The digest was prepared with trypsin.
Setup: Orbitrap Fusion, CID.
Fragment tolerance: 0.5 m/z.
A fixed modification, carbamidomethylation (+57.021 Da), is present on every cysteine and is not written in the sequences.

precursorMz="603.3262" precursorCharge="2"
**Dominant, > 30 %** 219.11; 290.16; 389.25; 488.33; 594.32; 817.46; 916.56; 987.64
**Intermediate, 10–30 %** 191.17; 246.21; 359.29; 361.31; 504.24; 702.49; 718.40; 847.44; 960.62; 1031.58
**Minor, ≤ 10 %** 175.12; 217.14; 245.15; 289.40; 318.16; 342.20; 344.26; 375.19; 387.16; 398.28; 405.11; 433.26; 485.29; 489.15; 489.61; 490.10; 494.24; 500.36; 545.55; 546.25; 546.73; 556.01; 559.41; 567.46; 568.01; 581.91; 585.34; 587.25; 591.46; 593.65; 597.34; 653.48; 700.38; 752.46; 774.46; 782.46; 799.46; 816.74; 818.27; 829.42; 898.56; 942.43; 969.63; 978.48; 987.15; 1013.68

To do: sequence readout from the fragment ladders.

For precursor m/z 603.3262 and charge 2+: neutral mass 1204.638 Da.

y-ion ladder, read starting at the C-terminus, from H2O plus a proton (19.018):
y1 175.12: +156.10 = R
y2 246.21: +71.09 = A
y3 359.29: +113.08 = L/I
y4 488.33: +129.04 = E
y6 702.49: +214.16 = a gap (could be D + V, or L/I + T, in either order)
y7 817.46: +114.97 = D
y8 916.56: +99.10 = V
y9 987.64: +71.08 = A
Last y ion to MH+: 218.01 = a gap (could be A + F, or A + M(+15.99), or M + S, in either order)

b fragments, read from the N-terminus, starting with one proton (1.007):
b2 219.11: +218.10 = a gap (could be A + F, or A + M(+15.99), or M + S, in either order)
b3 290.16: +71.05 = A
b4 389.25: +99.09 = V
b5 504.24: +114.99 = D
b7 718.40: +214.16 = a gap (could be D + V, or L/I + T, in either order)
b8 847.44: +129.04 = E
b9 960.62: +113.18 = L/I
b10 1031.58: +70.96 = A
Between the last b ion and the whole peptide (MH+ - H2O): 156.05 = R

Partial sequence: {218.10}AVD{214.16}ELAR. L stands for leucine or isoleucine, which have the same mass.

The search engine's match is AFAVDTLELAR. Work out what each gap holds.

Gap 218.10 -> AF (218.106)
Gap 214.16 -> TL (214.132)
Calculated mass 1204.645 Da; observed 1204.638 Da.

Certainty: 99%
Assigned peaks:
y7: 817.46
y9: 987.64
y8: 916.56
b3: 290.16
parent-H2O^2+: 594.32
y4: 488.33
b2: 219.11
b4: 389.25
y3: 359.29
y6: 702.49
a4: 361.31
b7: 718.40
a2: 191.17
y2: 246.21
b10: 1031.58
b9: 960.62
b5: 504.24
b8: 847.44
y9^2+: 494.24
b7-H2O: 700.38
b6-H2O: 587.25
y7-H2O: 799.46
y8-H2O: 898.56
y9-H2O: 969.63
b10-H2O: 1013.68
y7 13C: 818.27
y1: 175.12
b8-H2O: 829.42
y4 13C: 489.15